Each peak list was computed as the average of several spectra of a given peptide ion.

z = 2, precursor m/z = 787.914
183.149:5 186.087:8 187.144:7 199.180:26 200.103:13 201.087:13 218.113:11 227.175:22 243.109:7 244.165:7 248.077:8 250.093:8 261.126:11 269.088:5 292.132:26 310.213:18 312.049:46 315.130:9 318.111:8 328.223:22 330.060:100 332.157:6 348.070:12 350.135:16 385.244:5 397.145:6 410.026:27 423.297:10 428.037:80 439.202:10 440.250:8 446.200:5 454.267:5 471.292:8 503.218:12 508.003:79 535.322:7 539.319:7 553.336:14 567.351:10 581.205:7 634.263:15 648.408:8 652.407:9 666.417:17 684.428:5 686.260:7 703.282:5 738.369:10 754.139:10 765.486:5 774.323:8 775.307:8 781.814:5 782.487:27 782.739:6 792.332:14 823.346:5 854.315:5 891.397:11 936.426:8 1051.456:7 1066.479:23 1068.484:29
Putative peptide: IITIGSVVGTMGNGGQA [0.99]
Molecular formula: C66H115N19O23S
Explained intensity: 28%
Peak assignments:
| m/z | ion |
|---|---|
| 199.180 | a2 |
| 227.175 | b2 |
| 328.223 | b3 |
| 310.213 | b3-H2O |
| 666.417 | b7-H2O |
| 634.263 | y7 |
| 792.332 | y9 |
| 200.103 | y2-H2O |
| 201.087 | y2-NH3 |
| 503.218 | y6 |
| 218.113 | y2 |
| 891.397 | y10 |
| 567.351 | b6-H2O |
| 423.297 | b4-H2O |
| 315.130 | y4-NH3 |
| 774.323 | y9-H2O |
| 775.307 | y9-NH3 |
| 243.109 | internal GGQ |
| 332.157 | y4 |
| 765.486 | b8-H2O |
| 385.244 | internal ITIG |
| 684.428 | b7 |
| 446.200 | y5 |

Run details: This one is from Escherichia coli. Ions fragmented via HCD.